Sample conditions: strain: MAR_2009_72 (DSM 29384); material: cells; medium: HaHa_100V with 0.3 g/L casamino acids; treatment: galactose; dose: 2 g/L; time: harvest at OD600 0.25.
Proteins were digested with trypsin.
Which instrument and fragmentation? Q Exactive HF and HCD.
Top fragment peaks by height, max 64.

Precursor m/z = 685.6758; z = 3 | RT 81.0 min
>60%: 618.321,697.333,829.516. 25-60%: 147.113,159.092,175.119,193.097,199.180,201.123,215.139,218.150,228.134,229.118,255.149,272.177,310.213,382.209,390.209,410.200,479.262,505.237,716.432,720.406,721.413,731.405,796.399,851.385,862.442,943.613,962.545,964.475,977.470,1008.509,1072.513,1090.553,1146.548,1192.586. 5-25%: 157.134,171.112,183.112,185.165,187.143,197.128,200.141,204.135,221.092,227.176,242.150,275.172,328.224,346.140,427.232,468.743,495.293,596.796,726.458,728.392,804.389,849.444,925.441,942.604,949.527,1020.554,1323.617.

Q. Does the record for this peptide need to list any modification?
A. Negative.

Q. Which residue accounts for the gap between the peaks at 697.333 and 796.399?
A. Between the peaks lies a gap of 99.066, matching valine (V), for which the residue mass is 99.068.

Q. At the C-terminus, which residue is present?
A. K, lysine.

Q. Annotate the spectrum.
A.
147.113  y_1+
204.135  y_2+
275.172  y_3+
479.262  y_5+
697.333  y_7+
796.399  y_8+
221.092  b_2+
804.389  b_7+
1146.548  b_10+
193.097  a_2+

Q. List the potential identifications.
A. YGLNIQDLNDLVSMGFAGK
Chance of being right: 98%
Close rivals: none
Likely co-fragmented peptide: LDEIDHQILDMLIDNTR, charge 3, m/z 685.35; its peaks: y_1+ 175.119, b_2+ 229.118, y_3+ 390.209, y_4+ 505.237, y_5+ 618.321, y_6+ 731.405, b_7+ 851.385, y_7+ 862.442, b_8+ 964.475, y_8+ 977.470, y_9+ 1090.553, b_10+ 1192.586, b_11+ 1323.617